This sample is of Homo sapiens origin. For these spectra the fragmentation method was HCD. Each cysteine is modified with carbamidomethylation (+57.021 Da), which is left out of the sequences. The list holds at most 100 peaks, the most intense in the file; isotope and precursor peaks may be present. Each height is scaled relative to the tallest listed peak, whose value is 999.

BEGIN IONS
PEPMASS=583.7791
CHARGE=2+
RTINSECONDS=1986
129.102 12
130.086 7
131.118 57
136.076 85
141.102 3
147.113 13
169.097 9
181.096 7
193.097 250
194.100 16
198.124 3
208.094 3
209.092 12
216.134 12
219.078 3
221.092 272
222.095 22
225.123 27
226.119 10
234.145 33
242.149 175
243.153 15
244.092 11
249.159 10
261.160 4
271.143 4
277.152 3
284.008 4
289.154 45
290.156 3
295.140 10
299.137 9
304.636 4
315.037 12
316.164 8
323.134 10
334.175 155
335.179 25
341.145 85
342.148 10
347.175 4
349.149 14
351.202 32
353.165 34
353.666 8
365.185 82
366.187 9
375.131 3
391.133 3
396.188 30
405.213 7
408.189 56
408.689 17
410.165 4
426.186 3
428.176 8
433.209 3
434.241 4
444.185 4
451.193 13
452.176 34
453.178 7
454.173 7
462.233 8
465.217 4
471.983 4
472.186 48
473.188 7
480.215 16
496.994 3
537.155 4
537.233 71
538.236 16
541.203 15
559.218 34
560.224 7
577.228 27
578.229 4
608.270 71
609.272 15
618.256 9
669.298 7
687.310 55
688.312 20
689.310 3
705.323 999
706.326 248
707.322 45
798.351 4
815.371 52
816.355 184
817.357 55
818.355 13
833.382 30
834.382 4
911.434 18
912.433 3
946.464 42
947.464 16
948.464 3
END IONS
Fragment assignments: 147.113 y1, 234.145 y2, 365.185 y3, 480.215 y4, 537.233 y5, 608.270 y6, 304.636 y6++, 705.323 y7, 353.165 y7++, 833.382 y8, 946.464 y9, 221.092 b2, 334.175 b3, 462.233 b4, 129.102 y1-H2O, 130.086 y1-NH3, 216.134 y2-H2O, 347.175 y3-H2O, 687.310 y7-H2O, 815.371 y8-H2O, 816.355 y8-NH3, 408.189 y8-H2O++, 316.164 b3-H2O, 193.097 a2, 434.241 a4, 141.102 int(PA-CO), 169.097 int(PA), 198.124 int(QP-CO), 219.078 int(MS), 226.119 int(QP), 242.149 int(LQ), 244.092 int(AGD), 249.159 int(YL-CO), 277.152 int(YL), 341.145 int(PAGD), 375.131 int(AGDM), 405.213 int(YLQ), 472.186 int(PAGDM), 559.218 int(PAGDMS), 136.076 imm. Y, 194.100 a2 M+1, 222.095 b2 M+1, 243.153 int(LQ) M+1, 335.179 b3 M+1, 342.148 int(PAGD) M+1, 353.666 y7++ M+1, 366.187 y3 M+1, 408.689 y8-H2O++ M+1, 473.188 int(PAGDM) M+1, 538.236 y5 M+1, 560.224 int(PAGDMS) M+1, 609.272 y6 M+1, 688.312 y7-H2O M+1, 689.310 y7-H2O M+2, 706.326 y7 M+1, 817.357 y8-NH3 M+1, 818.355 y8-NH3 M+2, 834.382 y8 M+1, 947.464 y9 M+1, 948.464 y9 M+2
Top hit: GYLQPAGDMSK - secure, 99%
Calculated mass: 1165.5438 Da; Precursor mass error: -0.1 ppm; Share of listed intensity explained: 87%; Cleavages seen: 9 of 10; Source protein: Pleckstrin (PLEK, P08567); Location: 188-198; Organism: Homo sapiens; Order not fixed by the main ion series: G1-Y2